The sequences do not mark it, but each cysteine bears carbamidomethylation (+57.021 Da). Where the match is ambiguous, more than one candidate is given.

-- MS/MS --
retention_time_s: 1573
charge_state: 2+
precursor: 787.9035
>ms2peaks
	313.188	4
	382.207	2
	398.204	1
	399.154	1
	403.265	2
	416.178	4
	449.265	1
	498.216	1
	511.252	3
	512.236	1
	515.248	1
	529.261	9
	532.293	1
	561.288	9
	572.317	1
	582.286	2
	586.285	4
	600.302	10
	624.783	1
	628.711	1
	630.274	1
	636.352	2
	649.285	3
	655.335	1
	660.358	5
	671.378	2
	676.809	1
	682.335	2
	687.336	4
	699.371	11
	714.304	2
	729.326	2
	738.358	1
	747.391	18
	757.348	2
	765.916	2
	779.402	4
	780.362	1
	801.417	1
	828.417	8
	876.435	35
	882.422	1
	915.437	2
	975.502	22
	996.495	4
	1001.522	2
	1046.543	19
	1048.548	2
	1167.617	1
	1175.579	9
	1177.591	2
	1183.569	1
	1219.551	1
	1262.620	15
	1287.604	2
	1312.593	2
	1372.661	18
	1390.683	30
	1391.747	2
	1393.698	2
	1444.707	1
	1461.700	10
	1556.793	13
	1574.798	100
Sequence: IAQSEAVESVEDAVK - 99%
Modified residues: none
Chemical formula: C66H111N17O27
Mass error: +5.7 ppm
Bonds covered: 10 of 14
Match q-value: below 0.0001
Precursor neutral mass: 1573.792 Da
Explained peaks: 561.29 [y5], 660.36 [y6], 747.39 [y7], 876.44 [y8], 975.50 [y9], 1046.54 [y10], 1175.58 [y11], 1262.62 [y12], 1390.68 [y13], 1461.70 [y14], 313.19 [b3], 529.26 [b5], 600.30 [b6], 699.37 [b7], 828.42 [b8], 915.44 [b9], 1372.66 [y13-18], 687.34 [y13-17^2], 1444.71 [y14-17], 382.21 [b4-18], 511.25 [b5-18], 512.24 [b5-17], 582.29 [b6-18], 682.34 [b7-17], 996.50 [b10-18], 1312.59 [b13-17], 671.38 [a7], 1574.80 [prec], 416.18 [internal AQSE]

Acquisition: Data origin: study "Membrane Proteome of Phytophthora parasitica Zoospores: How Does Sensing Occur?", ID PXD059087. Taxon: Phytophthora nicotianae. Conditions of this sample: material: zoospore flagella membrane fraction; time: zoospore stage; medium: V8 liquid medium, then 2% water agar for 7 days, zoospores released in water; extract: membrane-enriched (Mem-PER), SDS-PAGE gel band in-gel tryptic digest. Peptides were produced with trypsin as the protease. MS instrument: timsTOF Pro.